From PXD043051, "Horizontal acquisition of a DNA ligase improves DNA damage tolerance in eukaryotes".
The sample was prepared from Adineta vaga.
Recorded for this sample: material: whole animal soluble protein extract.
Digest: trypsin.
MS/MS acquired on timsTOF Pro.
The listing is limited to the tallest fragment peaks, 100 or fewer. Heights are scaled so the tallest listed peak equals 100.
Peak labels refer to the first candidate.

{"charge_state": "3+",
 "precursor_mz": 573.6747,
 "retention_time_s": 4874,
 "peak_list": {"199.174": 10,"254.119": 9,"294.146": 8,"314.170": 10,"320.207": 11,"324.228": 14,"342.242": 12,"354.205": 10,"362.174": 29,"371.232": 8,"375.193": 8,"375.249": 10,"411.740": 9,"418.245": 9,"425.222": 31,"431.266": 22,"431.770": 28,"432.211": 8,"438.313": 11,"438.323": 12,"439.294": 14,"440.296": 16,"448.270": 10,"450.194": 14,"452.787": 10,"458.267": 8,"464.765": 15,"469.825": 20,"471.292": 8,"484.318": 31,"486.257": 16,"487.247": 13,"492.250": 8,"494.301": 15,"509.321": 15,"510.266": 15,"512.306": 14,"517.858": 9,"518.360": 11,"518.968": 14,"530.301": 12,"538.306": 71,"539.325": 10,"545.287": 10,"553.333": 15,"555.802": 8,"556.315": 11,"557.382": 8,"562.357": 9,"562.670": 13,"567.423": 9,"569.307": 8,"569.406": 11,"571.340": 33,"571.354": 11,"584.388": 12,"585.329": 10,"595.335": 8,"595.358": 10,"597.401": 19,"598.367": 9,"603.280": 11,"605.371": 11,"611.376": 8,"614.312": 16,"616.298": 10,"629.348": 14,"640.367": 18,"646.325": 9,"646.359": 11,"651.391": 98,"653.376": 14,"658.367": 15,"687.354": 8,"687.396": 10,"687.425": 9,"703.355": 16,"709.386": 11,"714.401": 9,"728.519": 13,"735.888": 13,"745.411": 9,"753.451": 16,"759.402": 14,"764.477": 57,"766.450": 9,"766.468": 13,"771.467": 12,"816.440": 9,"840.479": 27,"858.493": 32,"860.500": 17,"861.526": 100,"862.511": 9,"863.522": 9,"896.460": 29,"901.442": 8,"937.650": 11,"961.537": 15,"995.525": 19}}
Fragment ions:
y3 425.222
y4 538.306
y5 651.391
y6 764.477
y7 861.526
y7++ 431.266
b3 371.232
b4 484.318
b5 597.401
b7 771.467
b8 858.493
b3-NH3 354.205
b7-H2O 753.451
b8-H2O 840.479
a5 569.406
int PII 324.228
Hits:
1. IKELLSSSPIILFMK 99%
Mods: none | Chemical formula: C81H139N17O21S | Theoretical neutral mass: 1718.0052 Da | Precursor mass error: -1.7 ppm | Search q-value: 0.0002 | Protein: Glutaredoxin domain-containing protein (XAT740_LOCUS28914, A0A815E4H5) | Location: 141-155 | Neutral mass: 1718.002 Da